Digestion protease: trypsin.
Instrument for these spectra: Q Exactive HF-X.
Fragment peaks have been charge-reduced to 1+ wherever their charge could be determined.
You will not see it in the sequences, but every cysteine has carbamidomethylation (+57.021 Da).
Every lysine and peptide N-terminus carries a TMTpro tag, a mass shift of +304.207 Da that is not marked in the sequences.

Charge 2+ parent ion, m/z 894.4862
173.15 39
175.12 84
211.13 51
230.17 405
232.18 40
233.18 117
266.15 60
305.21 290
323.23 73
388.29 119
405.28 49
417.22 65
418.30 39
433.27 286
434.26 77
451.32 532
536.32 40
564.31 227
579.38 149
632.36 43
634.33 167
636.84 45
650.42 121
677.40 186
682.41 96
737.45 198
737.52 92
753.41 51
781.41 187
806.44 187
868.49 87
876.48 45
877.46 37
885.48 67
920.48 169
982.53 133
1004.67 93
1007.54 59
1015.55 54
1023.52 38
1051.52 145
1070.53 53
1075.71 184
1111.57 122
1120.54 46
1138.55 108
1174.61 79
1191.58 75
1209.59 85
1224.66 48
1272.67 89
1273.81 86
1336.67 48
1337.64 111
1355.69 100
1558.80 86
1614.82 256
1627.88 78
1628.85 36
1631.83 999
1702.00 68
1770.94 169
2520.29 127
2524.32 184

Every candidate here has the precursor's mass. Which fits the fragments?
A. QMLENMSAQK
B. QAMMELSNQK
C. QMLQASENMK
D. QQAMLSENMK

The answer is A, QMLENMSAQK. b and y ion matches: 18 for A, 6 for B, 9 for C and 6 for D.

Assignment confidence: very strong, 99%
Ion assignments: [(305.21, "intact tag"), (405.28, "a1"), (433.27, "b1"), (451.32, "y1"), (536.32, "a2"), (564.31, "b2"), (579.38, "y2"), (650.42, "y3"), (677.40, "b3"), (737.45, "y4"), (806.44, "b4"), (868.49, "y5"), (885.48, "prec-H2O²⁺"), (920.48, "b5"), (982.53, "y6"), (1051.52, "b6"), (1111.57, "y7"), (1120.54, "b7-H2O"), (1138.55, "b7"), (1191.58, "b8-H2O"), (1209.59, "b8"), (1224.66, "y8"), (1337.64, "b9"), (1355.69, "y9")]